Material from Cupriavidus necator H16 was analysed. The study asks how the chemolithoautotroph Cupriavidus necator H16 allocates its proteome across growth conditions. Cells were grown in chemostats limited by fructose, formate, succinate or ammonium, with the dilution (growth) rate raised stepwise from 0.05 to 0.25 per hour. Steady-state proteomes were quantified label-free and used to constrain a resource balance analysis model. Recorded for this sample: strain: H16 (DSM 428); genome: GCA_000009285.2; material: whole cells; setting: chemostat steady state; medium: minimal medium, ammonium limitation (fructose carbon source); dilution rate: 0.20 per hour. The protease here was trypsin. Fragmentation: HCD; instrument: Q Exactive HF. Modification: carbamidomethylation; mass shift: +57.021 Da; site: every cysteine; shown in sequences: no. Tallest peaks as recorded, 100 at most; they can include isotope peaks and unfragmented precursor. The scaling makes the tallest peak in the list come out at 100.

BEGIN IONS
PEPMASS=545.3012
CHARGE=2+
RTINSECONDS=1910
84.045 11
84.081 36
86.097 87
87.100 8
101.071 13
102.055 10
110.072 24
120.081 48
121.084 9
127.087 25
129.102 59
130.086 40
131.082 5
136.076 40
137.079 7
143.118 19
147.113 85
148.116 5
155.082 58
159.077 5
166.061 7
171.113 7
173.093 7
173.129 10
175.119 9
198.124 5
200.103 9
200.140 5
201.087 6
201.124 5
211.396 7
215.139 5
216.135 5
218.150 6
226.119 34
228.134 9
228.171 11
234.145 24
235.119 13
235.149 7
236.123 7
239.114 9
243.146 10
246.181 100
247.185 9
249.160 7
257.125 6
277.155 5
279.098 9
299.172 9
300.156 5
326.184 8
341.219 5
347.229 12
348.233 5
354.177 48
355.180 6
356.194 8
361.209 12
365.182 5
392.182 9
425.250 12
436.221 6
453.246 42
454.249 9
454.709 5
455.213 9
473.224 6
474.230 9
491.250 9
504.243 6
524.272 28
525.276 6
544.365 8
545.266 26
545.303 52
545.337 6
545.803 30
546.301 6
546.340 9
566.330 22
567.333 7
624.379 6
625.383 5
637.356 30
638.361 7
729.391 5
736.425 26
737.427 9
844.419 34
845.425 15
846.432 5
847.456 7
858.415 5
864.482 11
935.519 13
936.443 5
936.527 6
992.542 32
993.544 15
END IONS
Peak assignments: 147.11 y1; 246.18 y2; 361.21 y3; 524.27 y4; 637.36 y5; 736.43 y6; 864.48 y7; 935.52 y8; 992.54 y9; 155.08 b2; 226.12 b3; 354.18 b4; 453.25 b5; 566.33 b6; 729.39 b7; 844.42 b8; 129.10 y1-H2O; 130.09 y1-NH3; 228.17 y2-H2O; 847.46 y7-NH3; 436.22 b5-NH3; 127.09 a2; 198.12 a3; 326.18 a4; 425.25 a5; 545.30 precursor++; 200.10 int. AQ; 200.14 int. QV-CO; 228.13 int. QV; 249.16 int. IY-CO; 257.13 int. GAQ; 277.16 int. IY; 279.10 int. YD; 299.17 int. AQV; 341.22 int. QVI; 356.19 int. GAQV; 392.18 int. IYD; 491.25 int. VIYD; 84.05 immonium Q-NH3; 84.08 immonium K-NH3; 86.10 immonium L/I; 101.07 immonium Q; 136.08 immonium Y; 87.10 immonium L/I isotope; 137.08 immonium Y isotope; 148.12 y1 isotope; 247.19 y2 isotope; 355.18 b4 isotope; 454.25 b5 isotope; 525.28 y4 isotope; 545.80 precursor++ isotope; 546.30 precursor++ 2nd isotope; 567.33 b6 isotope; 638.36 y5 isotope; 737.43 y6 isotope; 845.43 b8 isotope; 846.43 b8 2nd isotope; 936.53 y8 isotope; 993.54 y9 isotope
Best candidate: PGAQVIYDVK - high
Modifications: none | Formula: C50H80N12O15 | Precursor error: +1.1 ppm | Matched intensity: 76% | Bond coverage: 9 of 9 | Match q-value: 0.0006 | Order taken from the database: none